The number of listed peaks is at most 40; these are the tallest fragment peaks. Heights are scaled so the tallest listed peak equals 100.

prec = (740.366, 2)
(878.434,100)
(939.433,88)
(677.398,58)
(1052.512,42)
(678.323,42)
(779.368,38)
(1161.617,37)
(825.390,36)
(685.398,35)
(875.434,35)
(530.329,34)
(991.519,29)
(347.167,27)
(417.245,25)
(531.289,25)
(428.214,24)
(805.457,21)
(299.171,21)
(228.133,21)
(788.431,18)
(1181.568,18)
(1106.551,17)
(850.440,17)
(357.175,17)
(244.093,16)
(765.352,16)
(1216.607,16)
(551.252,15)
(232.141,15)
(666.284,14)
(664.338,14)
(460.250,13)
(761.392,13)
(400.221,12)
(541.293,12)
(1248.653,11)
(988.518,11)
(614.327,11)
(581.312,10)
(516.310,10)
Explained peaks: 232.141 -> y2; 347.167 -> y3; 460.250 -> y4; 531.289 -> y5; 678.323 -> y6; 825.390 -> y7; 939.433 -> y8; 1052.512 -> y9; 1181.568 -> y10; 299.171 -> b3; 428.214 -> b4; 541.293 -> b5; 614.327 -> y6-CH4SO; 761.392 -> y7-CH4SO; 875.434 -> y8-CH4SO; 988.518 -> y9-CH4SO; 400.221 -> a4; 357.175 -> int. LNE
Possible peptides:
  ALNELNFM(+15.99)ALN(+0.98)GR 0.99
Elemental formula: C63H102N18O21S | Intensity explained: 45% | Order taken from the database: A1-N3, G12-R13

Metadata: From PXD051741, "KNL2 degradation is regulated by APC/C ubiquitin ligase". The sample comes from Arabidopsis thaliana. Sample conditions: extract: IgG bead affinity purification, in-gel tryptic digest. Protease for the digest: trypsin. Spectra were acquired on maXis.